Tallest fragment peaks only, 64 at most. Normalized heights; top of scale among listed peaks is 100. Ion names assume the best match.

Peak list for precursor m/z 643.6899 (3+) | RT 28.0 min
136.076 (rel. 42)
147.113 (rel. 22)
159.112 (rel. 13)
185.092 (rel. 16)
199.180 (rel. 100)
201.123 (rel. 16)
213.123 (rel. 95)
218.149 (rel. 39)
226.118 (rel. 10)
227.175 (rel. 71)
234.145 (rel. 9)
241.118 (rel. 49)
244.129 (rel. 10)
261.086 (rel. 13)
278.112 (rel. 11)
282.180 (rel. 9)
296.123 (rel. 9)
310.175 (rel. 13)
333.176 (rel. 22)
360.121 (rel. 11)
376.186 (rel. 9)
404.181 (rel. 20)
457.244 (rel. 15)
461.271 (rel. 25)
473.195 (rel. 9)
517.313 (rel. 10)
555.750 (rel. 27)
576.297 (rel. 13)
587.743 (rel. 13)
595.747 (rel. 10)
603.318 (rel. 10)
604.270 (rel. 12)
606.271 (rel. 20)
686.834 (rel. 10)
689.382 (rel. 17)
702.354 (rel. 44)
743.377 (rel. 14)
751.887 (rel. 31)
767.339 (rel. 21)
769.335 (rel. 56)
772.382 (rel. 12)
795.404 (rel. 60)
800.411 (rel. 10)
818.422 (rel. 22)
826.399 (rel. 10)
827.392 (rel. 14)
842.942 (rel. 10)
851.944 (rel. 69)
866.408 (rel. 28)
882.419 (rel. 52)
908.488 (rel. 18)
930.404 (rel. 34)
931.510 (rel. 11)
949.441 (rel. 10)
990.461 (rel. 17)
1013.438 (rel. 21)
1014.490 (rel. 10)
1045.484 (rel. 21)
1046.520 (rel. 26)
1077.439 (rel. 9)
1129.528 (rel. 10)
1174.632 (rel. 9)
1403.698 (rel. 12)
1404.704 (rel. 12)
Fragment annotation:
147.113: y1 +K
218.149: y2 +A
333.176: y3 +D
461.271: y4 +K
576.297: y5 +D
689.382: y6 +L
818.422: y7 +E
931.510: y8 +I
1174.632: y10 +KD
1403.698: y13 +GGD
702.354: y13++
751.887: y14++ +V
795.404: y15++ +S
851.944: y16++ +L
908.488: y17++ +L
227.175: b2 +IL
201.123: y2-NH3
800.411: y7-H2O
743.377: y14-NH3++
842.942: y16-H2O++
199.180: a2
244.129: internal-DK
1404.704: y13 M+1
Putative IDs:
1. ILLSVGGDKDIELDKDAK	very strong, 99%
Formula: C84H145N21O30
Calculated monoisotopic mass: 1928.0466 Da
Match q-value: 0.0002
Protein match: Imaginal disk growth factor 6 (Idgf6, Q23997)
Organism: Drosophila melanogaster
Order not fixed by the main ion series: G6-D8, K9-D10

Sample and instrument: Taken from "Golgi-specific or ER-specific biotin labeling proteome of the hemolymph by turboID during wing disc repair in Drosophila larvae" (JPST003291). Taxonomy: Drosophila melanogaster. Sample conditions: material: larval hemolymph; genotype: fat body Mgat2-V5-TurboID (Golgi-targeted); treatment: wing disc ablation. Protease used: trypsin. Tandem mass spectra were obtained on Q Exactive by means of HCD fragmentation.